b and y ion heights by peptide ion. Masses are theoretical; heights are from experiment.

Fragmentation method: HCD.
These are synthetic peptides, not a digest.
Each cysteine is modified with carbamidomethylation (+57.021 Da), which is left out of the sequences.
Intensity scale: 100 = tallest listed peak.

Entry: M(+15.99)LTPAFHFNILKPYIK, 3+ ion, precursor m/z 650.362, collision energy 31
[147.113,21] y1
[260.197,16] y2
[261.127,100] b2
[362.174,28] b3
[407.699,2] b7 2+
[423.260,4] y3
[494.813,1] y8 2+
[520.313,59] y4
[538.255,2] b9 2+
[568.347,6] y9 2+
[636.877,20] y10 2+
[648.408,15] y5
[677.333,3] b6
[710.411,17] y11 2+
[745.930,10] y12 2+
[761.492,13] y6
[794.456,92] y13 2+
[844.980,46] y14 2+
[874.576,7] y7
[988.619,15] y8
[1135.687,14] y9
[1272.746,4] y10
[1419.815,1] y11

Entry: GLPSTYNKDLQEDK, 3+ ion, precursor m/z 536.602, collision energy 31
[147.113,17] y1
[171.113,24] b2
[262.140,20] y2
[268.166,2] b3
[316.666,3] y5 2+
[391.182,12] y3
[495.249,6] y8 2+
[519.241,27] y4
[576.780,10] y9 2+
[627.304,10] y10 2+
[632.325,20] y5
[670.820,10] y11 2+
[673.833,10] b12 2+
[719.346,100] y12 2+
[747.352,33] y6
[861.446,6] b8
[989.490,12] y8
[1152.553,9] y9
[1253.601,5] y10
[1340.633,4] y11

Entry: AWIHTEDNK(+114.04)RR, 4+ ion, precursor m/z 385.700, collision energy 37
[175.119,78] y1
[258.124,7] b2
[287.183,2] y3 2+
[344.204,60] y4 2+
[390.531,34] y8 3+
[401.718,20] y5 2+
[466.239,23] y6 2+
[516.763,100] y7 2+
[585.292,62] y8 2+
[641.834,15] y9 2+
[687.401,5] y4
[1032.518,3] y7

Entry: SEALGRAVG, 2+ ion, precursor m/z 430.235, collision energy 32
[217.082,53] b2
[286.679,2] y6 2+
[288.119,20] b3
[307.666,1] b6 2+
[343.185,2] b7 2+
[402.246,1] y4
[459.267,43] y5
[572.352,39] y6
[614.326,2] b6
[643.389,100] y7
[685.363,6] b7
[772.431,2] y8

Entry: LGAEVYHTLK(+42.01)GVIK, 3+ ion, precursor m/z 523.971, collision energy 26
[147.113,2] y1
[171.113,9] b2
[242.150,2] b3
[260.197,2] y2
[416.287,2] y4
[469.295,4] y8 2+
[550.827,5] y9 2+
[586.392,1] y5
[600.361,10] y10 2+
[664.882,12] y11 2+
[699.476,2] y6
[700.401,34] y12 2+
[728.912,100] y13 2+
[800.524,5] y7
[937.583,4] y8
[1100.646,2] y9
[1310.710,1] b12

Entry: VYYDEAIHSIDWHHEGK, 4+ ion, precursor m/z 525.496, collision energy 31
[147.113,12] y1
[204.134,18] y2
[263.139,31] b2
[304.151,2] y5 2+
[333.177,12] y3
[397.191,28] y6 2+
[470.236,42] y4
[520.251,3] y13 3+
[554.762,14] y9 2+
[558.594,11] y14 3+
[607.295,25] y5
[612.948,26] y15 3+
[623.292,68] y10 2+
[667.303,3] y16 3+
[679.834,17] y11 2+
[715.352,27] y12 2+
[779.873,46] y13 2+
[793.374,23] y6
[837.387,100] y14 2+
[908.401,18] y7
[918.919,28] y15 2+
[1021.485,10] y8
[1108.517,27] y9
[1245.576,12] y10

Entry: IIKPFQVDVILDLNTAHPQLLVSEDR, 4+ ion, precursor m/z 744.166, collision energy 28
[175.119,15] y1
[227.175,27] b2
[290.146,5] y2
[364.229,3] b6 2+
[413.763,3] b7 2+
[471.276,20] b8 2+
[506.221,11] y4
[520.811,14] b9 2+
[528.788,5] y9 2+
[597.317,9] y10 2+
[605.289,11] y5
[632.836,5] y11 2+
[683.360,9] y12 2+
[718.373,8] y6
[727.450,5] b6
[740.381,34] y13 2+
[796.923,41] y14 2+
[826.519,4] b7
[831.457,8] y7
[854.437,100] y15 2+
[910.979,92] y16 2+
[916.496,11] y24 3+
[941.545,28] b8
[959.516,11] y8
[967.521,34] y17 2+
[1017.055,7] y18 2+
[1040.614,45] b9
[1056.568,57] y9
[1074.568,8] y19 2+
[1153.698,14] b10
[1193.627,11] y10
[1479.755,3] y13

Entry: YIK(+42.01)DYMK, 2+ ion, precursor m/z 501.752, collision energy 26
[147.113,7] y1
[277.155,12] b2
[278.153,4] y2
[363.678,2] y5 2+
[420.220,10] y6 2+
[441.217,8] y3
[447.260,4] b3
[556.244,11] y4
[562.287,4] b4
[725.350,3] b5
[726.349,100] y5
[839.433,22] y6

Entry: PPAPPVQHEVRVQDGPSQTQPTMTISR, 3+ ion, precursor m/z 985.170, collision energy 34
[175.119,27] y1
[195.113,44] b2
[262.151,7] y2
[266.150,54] b3
[363.203,22] b4
[476.283,7] y4
[607.323,7] y5
[687.382,7] b7
[775.907,22] b14 2+
[805.424,63] y7
[933.482,12] y8
[953.484,20] b9
[1001.013,15] y18 2+
[1034.530,22] y9
[1065.534,10] y19 2+
[1134.063,20] y20 2+
[1198.093,10] y21 2+
[1247.627,10] y22 2+
[1249.620,10] y11
[1296.153,22] y23 2+
[1344.680,15] y24 2+
[1346.673,15] y12
[1380.198,7] y25 2+
[1403.695,100] y13
[1428.725,7] y26 2+

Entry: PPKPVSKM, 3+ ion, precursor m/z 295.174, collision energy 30
[150.058,26] y1
[162.108,2] b3 2+
[195.113,5] b2
[210.634,2] b4 2+
[278.153,45] y2
[281.157,18] y5 2+
[323.208,31] b3
[345.204,6] y6 2+
[365.185,85] y3
[367.732,2] b7 2+
[393.731,5] y7 2+
[420.261,4] b4
[464.254,17] y4
[519.329,3] b5
[561.307,100] y5
[606.361,3] b6
[689.401,9] y6

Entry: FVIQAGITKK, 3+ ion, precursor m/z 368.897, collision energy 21
[147.113,2] y1
[247.144,17] b2
[273.684,2] y5 2+
[275.208,2] y2
[309.203,2] y6 2+
[360.228,2] b3
[373.232,9] y7 2+
[376.255,9] y3
[429.774,100] y8 2+
[479.308,25] y9 2+
[488.287,5] b4
[489.340,3] y4
[546.361,11] y5
[616.345,2] b6
[617.398,31] y6
[729.429,2] b7
[745.457,11] y7

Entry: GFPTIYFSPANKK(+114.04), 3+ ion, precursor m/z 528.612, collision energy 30
[205.097,17] b2
[261.156,8] y1
[336.195,83] y5 2+
[379.711,12] y6 2+
[389.251,11] y2
[403.198,1] b4
[453.246,1] y7 2+
[503.294,20] y3
[516.282,3] b5
[534.777,1] y8 2+
[574.331,25] y4
[591.319,1] y9 2+
[671.383,100] y5
[679.345,5] b6
[690.370,28] y11 2+
[758.416,36] y6
[826.413,1] b7
[905.484,25] y7
[1068.547,19] y8
[1181.631,7] y9
[1282.679,2] y10

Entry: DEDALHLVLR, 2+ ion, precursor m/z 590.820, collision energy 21
[175.119,20] y1
[245.077,12] b2
[288.203,14] y2
[319.211,9] y5 2+
[360.104,24] b3
[375.753,8] y6 2+
[387.271,22] y3
[411.271,23] y7 2+
[431.141,45] b4
[468.785,58] y8 2+
[500.355,39] y4
[533.306,46] y9 2+
[544.225,22] b5
[637.414,100] y5
[681.284,24] b6
[750.498,29] y6
[794.368,15] b7
[821.536,9] y7
[893.436,16] b8
[936.562,21] y8
[1006.520,15] b9

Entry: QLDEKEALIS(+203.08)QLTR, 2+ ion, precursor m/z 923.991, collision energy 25
[175.119,22] y1
[242.150,23] b2
[276.167,32] y2
[357.177,27] b3
[389.251,10] y3
[486.219,40] b4
[517.309,31] y4
[614.314,33] b5
[743.357,37] b6
[745.907,41] y11 2+
[803.420,25] y12 2+
[807.421,99] y5
[920.505,92] y6
[927.478,54] b8
[1033.589,43] y7
[1040.562,55] b9
[1104.626,66] y8
[1233.668,100] y9
[1361.763,33] y10
[1490.806,26] y11
[1605.833,12] y12